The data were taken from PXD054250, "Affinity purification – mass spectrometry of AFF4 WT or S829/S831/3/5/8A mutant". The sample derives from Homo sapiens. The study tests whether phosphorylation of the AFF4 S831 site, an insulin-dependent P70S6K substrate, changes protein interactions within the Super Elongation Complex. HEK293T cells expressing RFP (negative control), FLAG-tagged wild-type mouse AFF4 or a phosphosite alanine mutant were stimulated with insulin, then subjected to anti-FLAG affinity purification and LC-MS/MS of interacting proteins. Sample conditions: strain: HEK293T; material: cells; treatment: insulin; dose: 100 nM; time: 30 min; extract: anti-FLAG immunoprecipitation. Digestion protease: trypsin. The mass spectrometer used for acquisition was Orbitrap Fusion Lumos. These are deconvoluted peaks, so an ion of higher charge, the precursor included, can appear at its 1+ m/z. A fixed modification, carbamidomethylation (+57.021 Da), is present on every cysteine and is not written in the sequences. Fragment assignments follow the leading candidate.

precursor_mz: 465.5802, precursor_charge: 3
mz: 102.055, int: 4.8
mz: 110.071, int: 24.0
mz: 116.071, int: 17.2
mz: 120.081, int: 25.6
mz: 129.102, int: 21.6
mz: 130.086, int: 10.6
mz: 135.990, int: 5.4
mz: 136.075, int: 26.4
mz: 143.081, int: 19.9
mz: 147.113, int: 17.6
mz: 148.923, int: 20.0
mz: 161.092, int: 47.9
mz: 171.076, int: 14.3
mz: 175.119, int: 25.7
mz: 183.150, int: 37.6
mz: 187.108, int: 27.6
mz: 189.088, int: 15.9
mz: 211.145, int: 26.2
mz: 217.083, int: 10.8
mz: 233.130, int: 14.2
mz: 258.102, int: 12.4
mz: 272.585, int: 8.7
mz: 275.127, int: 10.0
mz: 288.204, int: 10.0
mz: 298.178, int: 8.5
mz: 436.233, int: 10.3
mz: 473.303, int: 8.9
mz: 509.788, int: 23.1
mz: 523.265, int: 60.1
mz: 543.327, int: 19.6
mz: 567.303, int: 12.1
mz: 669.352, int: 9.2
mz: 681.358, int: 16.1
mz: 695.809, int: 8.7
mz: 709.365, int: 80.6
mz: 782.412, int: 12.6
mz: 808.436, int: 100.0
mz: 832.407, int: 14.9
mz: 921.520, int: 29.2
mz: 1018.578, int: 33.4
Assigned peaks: 129.102: y1-H2O | 130.086: y1-NH3 | 147.113: y1 | 189.088: y3++ | 298.178: SIP internal | 669.352: y6-NH3 | 709.365: b6 | 808.436: b7 | 921.520: b8 | 1018.578: b9
Sequence: QPWSIPVLPDDK, probability 30%
Observed mass: 1393.719 Da